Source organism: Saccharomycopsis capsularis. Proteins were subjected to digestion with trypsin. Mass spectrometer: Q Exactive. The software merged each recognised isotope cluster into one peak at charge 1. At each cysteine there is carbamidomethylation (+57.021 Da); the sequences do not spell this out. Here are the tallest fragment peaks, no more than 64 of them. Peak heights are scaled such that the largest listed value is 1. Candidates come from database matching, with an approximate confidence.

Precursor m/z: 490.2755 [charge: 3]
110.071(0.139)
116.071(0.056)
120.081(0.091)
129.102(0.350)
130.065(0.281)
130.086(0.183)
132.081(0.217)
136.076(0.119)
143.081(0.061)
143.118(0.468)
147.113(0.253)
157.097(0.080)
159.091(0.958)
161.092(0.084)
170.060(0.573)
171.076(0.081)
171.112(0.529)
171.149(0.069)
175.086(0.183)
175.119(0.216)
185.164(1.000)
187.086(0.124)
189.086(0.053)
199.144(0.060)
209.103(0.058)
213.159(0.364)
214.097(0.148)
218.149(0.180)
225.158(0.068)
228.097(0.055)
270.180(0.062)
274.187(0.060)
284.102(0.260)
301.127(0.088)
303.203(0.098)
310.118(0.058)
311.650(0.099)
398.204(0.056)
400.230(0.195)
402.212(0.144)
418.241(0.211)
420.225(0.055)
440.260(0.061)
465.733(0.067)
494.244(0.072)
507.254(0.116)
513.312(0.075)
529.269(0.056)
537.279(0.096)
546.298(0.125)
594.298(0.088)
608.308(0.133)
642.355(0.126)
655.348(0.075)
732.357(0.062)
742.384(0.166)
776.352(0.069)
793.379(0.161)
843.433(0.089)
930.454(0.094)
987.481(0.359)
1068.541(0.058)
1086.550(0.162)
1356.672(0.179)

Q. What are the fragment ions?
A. y1 +K (147.113) | y3 +GV (303.203) | y4 +H (440.260) | y6 +NT (655.348) | y7 +S (742.384) | y8 +T (843.433) | y9 +S (930.454) | y9++ (465.733) | y10 +G (987.481) | y10++ (494.244) | y11 +V (1086.550) | b2 +LV (213.159) | y1-H2O (129.102) | y1-NH3 (130.086) | y11-H2O (1068.541) | a2 (185.164) | int. VVA (270.180) | imm H (110.071)

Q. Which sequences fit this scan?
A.
- LVVAVGSTSNTHGVK (firm, 99%)

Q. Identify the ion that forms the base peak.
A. You are looking at a2 at m/z 185.164, which corresponds to the first 2 residues (LV), charge 1+, minus CO.

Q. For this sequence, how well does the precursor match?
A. The expected m/z is 490.2755, making the error +0.1 ppm.

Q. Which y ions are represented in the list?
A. y1, y3, y4, y6, y7, y8, y9, y10 and y11.

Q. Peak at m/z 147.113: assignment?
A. m/z 147.113 corresponds to y1, i.e. the last residue (K), charge 1+.